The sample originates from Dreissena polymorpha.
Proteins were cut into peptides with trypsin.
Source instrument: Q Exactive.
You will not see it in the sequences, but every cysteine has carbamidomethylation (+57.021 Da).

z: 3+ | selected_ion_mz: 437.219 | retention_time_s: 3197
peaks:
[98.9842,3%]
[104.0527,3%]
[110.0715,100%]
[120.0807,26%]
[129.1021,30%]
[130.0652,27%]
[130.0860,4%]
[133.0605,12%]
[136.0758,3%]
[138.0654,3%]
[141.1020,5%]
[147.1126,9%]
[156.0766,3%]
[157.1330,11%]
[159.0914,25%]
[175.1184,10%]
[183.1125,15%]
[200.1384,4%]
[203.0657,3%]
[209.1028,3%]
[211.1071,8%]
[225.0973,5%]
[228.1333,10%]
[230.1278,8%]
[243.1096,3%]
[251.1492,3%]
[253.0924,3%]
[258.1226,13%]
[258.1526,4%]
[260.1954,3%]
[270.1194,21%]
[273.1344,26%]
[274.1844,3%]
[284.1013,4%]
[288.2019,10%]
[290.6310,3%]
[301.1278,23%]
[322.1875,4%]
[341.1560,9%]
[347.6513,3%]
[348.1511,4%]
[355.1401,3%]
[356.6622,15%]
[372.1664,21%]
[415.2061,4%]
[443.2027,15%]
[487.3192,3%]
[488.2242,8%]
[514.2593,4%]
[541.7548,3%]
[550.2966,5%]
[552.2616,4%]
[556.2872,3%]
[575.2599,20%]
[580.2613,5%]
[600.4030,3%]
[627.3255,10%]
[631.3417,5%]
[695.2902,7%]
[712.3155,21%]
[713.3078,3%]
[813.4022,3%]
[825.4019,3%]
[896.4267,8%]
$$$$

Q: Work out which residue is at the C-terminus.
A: N, asparagine.

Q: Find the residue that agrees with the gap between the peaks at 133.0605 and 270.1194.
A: A difference of 137.0589 is observed; it matches histidine (H), residue mass 137.0589.

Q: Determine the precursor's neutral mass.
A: The value is 1308.635 Da, the product of (m/z − 1.00728) and 3.

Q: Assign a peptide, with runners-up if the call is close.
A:
1) INWAIHSFAHN - 0.99

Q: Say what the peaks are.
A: 110.0715 -> Imm-H, 120.0807 -> Imm-F, 133.0605 -> y1, 159.0914 -> Imm-W, 200.1384 -> a2, 209.1028 -> internal-AH, 211.1071 -> b2-NH3, 225.0973 -> internal-HS, 228.1333 -> b2, 230.1278 -> internal-WA-CO, 251.1492 -> internal-IH, 253.0924 -> y2-NH3, 258.1226 -> internal-WA, 270.1194 -> y2, 273.1344 -> internal-NW-CO, 301.1278 -> internal-NW, 322.1875 -> internal-AIH, 341.1560 -> y3, 347.6513 -> y6-H2O++, 348.1511 -> y6-NH3++, 356.6622 -> y6++, 372.1664 -> internal-NWA, 443.2027 -> internal-HSFA, 488.2242 -> y4, 541.7548 -> y9++, 575.2599 -> y5, 695.2902 -> y6-NH3, 712.3155 -> y6, 825.4019 -> y7, 896.4267 -> y8